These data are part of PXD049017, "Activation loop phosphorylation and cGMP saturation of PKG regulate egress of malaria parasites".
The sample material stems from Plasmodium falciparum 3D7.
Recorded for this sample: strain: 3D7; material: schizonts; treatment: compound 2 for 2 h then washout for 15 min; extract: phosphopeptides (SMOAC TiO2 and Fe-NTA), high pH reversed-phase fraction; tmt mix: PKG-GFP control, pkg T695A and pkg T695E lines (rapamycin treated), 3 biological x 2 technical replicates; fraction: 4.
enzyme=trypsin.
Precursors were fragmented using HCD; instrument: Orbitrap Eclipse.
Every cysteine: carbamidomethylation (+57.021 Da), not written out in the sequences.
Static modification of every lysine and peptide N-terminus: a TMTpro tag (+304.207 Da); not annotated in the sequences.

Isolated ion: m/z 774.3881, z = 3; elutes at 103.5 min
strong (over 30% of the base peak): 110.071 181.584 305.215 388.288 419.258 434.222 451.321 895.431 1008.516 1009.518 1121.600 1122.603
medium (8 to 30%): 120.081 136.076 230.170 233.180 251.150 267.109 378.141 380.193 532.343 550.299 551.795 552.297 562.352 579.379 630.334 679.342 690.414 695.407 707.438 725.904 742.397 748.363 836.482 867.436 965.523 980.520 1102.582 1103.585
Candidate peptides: {"NMES(+79.97)FIIHEEQQK": "almost certain"}
PTMs: phosphorylation on S4; Chemical formula: C86[13C]14H160N21[15N]4O33PS; Precursor error: +0.2 ppm; Neutral mass: 2320.142 Da; Residues whose order the peaks leave open: S4-I7
Ion assignments: imm(H) = 110.071 | imm(F) = 120.081 | IH internal = 251.150 | HE internal = 267.109 | intact tag = 305.215 | IHE internal = 380.193 | b1 = 419.258 | y1 = 451.321 | b2 = 550.299 | y6++ = 551.795 | y6++ iso1 = 552.297 | y2-NH3 = 562.352 | y2 = 579.379 | b3 = 679.342 | y3-NH3 = 690.414 | y3 = 707.438 | b4-H3PO4 = 748.363 | y4 = 836.482 | b5-H3PO4 = 895.431 | y5 = 965.523 | b6-H3PO4 = 1008.516 | b6-H3PO4 iso1 = 1009.518 | y6 = 1102.582 | y6 iso1 = 1103.585 | b7-H3PO4 = 1121.600 | b7-H3PO4 iso1 = 1122.603